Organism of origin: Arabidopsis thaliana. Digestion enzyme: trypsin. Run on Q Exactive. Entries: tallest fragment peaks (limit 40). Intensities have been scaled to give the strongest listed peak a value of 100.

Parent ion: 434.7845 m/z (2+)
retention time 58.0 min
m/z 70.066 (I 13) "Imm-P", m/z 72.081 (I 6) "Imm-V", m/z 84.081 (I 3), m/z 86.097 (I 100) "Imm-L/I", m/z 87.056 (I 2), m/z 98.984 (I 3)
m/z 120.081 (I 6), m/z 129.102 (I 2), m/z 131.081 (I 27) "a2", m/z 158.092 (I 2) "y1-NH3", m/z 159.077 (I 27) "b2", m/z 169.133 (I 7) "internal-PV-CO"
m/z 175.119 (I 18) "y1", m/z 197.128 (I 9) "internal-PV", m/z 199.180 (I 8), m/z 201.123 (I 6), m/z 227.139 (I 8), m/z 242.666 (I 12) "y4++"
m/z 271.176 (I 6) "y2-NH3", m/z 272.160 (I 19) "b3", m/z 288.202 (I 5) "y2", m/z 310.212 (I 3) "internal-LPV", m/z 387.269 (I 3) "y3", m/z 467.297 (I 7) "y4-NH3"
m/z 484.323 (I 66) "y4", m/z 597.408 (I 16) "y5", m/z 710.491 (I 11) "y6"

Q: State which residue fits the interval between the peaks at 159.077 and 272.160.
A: The two peaks differ by 113.083; this matches leucine or isoleucine (L/I), residue mass 113.084.

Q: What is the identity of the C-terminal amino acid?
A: R, arginine.

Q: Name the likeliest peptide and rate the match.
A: SALLPVIR
Certainty: very high, 99%

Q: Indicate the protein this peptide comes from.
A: MraZ (MQD22.16, F4KIY2), residues 1126 to 1133; number of other genes with the same peptide: 2.

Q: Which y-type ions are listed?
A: y1, y2, y3, y4, y5 and y6.

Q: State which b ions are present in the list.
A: b2 and b3.